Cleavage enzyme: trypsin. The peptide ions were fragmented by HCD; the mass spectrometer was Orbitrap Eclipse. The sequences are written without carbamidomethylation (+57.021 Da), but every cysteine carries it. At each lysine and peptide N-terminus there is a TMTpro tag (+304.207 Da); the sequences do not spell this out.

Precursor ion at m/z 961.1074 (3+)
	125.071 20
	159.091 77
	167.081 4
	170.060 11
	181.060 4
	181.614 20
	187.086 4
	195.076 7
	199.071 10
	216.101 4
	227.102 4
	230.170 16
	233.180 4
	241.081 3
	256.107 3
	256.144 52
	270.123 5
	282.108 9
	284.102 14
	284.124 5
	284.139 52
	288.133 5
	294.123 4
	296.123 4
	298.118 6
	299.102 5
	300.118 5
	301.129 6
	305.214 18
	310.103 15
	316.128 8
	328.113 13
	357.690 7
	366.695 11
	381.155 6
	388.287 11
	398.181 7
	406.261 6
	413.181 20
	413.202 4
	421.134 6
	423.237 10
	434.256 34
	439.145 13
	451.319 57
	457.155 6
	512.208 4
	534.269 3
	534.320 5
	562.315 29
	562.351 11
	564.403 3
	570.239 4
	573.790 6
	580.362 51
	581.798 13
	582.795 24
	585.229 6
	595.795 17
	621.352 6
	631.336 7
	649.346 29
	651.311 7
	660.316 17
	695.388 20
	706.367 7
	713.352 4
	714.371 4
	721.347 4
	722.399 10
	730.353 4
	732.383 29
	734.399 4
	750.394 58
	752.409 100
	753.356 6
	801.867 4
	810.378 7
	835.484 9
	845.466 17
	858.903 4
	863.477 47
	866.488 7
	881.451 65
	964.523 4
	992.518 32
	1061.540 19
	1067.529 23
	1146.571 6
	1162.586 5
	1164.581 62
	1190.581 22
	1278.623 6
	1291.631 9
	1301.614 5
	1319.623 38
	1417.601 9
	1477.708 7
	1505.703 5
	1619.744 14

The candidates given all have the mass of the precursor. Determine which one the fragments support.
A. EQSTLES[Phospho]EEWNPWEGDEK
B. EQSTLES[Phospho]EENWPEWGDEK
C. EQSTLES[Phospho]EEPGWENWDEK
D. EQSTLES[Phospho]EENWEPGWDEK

Option A: EQSTLES[Phospho]EEWNPWEGDEK. Compare the matched b and y ions: 17 for A, 15 for B, 10 for C and 12 for D.

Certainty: near certain
Peak assignments:
752.409,y4
159.091,immonium W
881.451,y5
1164.581,y7
750.394,b4
451.319,y1
284.139,internal-PW
256.144,internal-PW-CO
580.362,y2
863.477,b5
1319.623,b9-H3PO4
434.256,b1
992.518,b6
562.315,b2
732.383,b4-H2O
649.346,b3
582.795,y7++
1067.529,y6
1190.581,b8-H3PO4
413.181,internal-PWE
695.388,y3
1061.540,b7-H3PO4
305.214,whole tag
845.466,b5-H2O
1619.744,b11-H3PO4
562.351,y2-H2O
722.399,a4
835.484,a5
1417.601,b9
316.128,internal-EW
631.336,b3-H2O
398.181,internal-WNP
301.129,internal-WN
298.118,internal-EW-H2O
573.790,y7-H2O++
1146.571,y7-H2O
585.229,internal-PWEGD
1278.623,y8
406.261,a1
621.352,a3
1505.703,b10-H3PO4
534.320,a2
288.133,internal-EW-CO
734.399,y4-H2O
964.523,a6
534.269,y6++